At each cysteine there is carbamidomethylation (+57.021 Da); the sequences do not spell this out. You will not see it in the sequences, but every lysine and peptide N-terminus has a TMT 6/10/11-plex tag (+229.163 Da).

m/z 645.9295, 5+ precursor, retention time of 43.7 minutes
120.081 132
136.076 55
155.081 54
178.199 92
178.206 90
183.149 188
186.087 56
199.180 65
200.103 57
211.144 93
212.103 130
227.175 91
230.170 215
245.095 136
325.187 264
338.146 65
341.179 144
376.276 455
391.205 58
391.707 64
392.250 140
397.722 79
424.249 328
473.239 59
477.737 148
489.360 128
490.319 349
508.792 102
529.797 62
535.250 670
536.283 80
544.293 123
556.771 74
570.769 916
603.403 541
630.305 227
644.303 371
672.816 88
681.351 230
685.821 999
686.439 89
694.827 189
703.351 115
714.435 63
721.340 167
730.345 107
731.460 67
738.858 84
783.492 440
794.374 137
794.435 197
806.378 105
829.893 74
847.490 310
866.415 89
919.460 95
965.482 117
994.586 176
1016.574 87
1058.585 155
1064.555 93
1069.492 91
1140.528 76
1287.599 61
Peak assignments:
- 376.276: y1 +K
- 490.319: y2 +N
- 603.403: y3 +L
- 847.490: y5 +PM(+15.99)
- 424.249: y5^2
- 1058.585: y7 +PN
- 529.797: y7^2
- 544.293: b3 +EAN
- 681.351: b4 +H
- 341.179: b4^2
- 794.435: b5 +L
- 397.722: b5^2
- 477.737: b6^2 +C
- 1069.492: b7 +D
- 535.250: b7^2
- 1140.528: b8 +A
- 570.769: b8^2
- 1287.599: b9 +F
- 644.303: b9^2
- 694.827: b10^2 +T
- 730.345: b11^2 +A
- 794.374: b12^2 +Q
- 829.893: b13^2 +A
- 686.439: y4-CH4SO
- 783.492: y5-CH4SO
- 392.250: y5-CH4SO^2
- 994.586: y7-CH4SO
- 685.821: b10-H2O^2
- 721.340: b11-H2O^2
- 183.149: int(PI-CO)
- 186.087: int(AN)
- 200.103: int(AQ)
- 211.144: int(PI)
- 212.103: int(NP)
- 245.095: int(PM(+15.99))
- 325.187: int(PIN)
- 536.283: int(PINPN)
- 120.081: imm. F
- 230.170: whole tag
Proposed peptide: EANHLCDAFTAQAGQPINPNPM(+15.99)LNK
How sure: 0.99
Other possibilities: n/a
Mods: oxidation on M22; Elemental formula: C133[13C]8H223N37[15N]2O43S2; Monoisotopic mass: 3224.6112 Da; Precursor error: -0.0 ppm; Matched intensity: 80%; Bonds covered: 16 of 24; Source protein: Cytochrome P450 2D9 (Cyp2d9, P11714); Location: 159-183; Protein's organism: Mus musculus; Order not shown by the fragments: E1-N3, G14-N18, P19-N20, P21-M22

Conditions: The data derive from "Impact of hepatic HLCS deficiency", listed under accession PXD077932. Material from Mus musculus was analysed. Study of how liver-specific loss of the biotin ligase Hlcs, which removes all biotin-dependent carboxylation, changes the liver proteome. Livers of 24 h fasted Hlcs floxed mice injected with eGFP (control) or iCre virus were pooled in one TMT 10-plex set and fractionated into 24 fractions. Experimental condition: run type: fraction series; material: liver; genotype: Hlcs floxed; time: 24 h fasted; tmt mix: eGFP-injected control and iCre-injected Hlcs liver knockout; fraction: 2. Enzymatic digestion was performed using trypsin. The fragmentation method was HCD, and the measurements were made on Orbitrap Fusion Lumos.